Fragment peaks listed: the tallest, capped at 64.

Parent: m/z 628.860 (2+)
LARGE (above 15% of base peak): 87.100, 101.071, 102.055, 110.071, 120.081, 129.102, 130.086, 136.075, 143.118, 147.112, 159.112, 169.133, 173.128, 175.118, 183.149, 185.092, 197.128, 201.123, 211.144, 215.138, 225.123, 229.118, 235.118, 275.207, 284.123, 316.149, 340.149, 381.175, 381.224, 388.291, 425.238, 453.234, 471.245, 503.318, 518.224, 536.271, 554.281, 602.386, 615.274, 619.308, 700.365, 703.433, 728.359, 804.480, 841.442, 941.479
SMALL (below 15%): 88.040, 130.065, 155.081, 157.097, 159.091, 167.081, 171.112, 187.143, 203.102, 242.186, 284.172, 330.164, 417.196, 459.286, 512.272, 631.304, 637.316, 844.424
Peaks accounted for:
- 88.04: D immonium
- 101.07: Q immonium
- 129.10: y1-H2O
- 130.09: y1-NH3
- 147.11: y1
- 197.13: a2
- 225.12: b2
- 275.21: y2
- 316.15: int TVD
- 330.16: int DLT
- 340.15: b3
- 388.29: y3
- 417.20: int TTVD
- 425.24: a4
- 453.23: b4
- 459.29: y8 2+
- 503.32: y4
- 536.27: b5-H2O
- 554.28: b5
- 602.39: y5
- 637.32: b6-H2O
- 703.43: y6
- 804.48: y7
ID: [Gln->pyro-Glu]-QLDLTTVDLKK
Reliability: 99%
PTMs: cyclisation to pyroglutamate on the N-terminus; Elemental formula: C56H97N13O19; Calculated mass: 1255.7024 Da; Explained intensity: 47%; Bond coverage: 9 of 10; Protein match: Mesencephalic astrocyte-derived neurotrophic factor (MANF, A0A671W811)
Further peaks fit a co-eluting peptide: LPPGEYAIVPSTFQPHK (3+, m/z 627.67): b2 211.14, y2 284.17, y3 381.22, b7 728.36, b8 841.44, y7 844.42, y8 941.48

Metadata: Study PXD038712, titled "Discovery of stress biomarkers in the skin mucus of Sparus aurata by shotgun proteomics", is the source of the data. The origin of the sample is Sparus aurata. Proteins were subjected to digestion with trypsin. For these measurements the instrument was Q Exactive.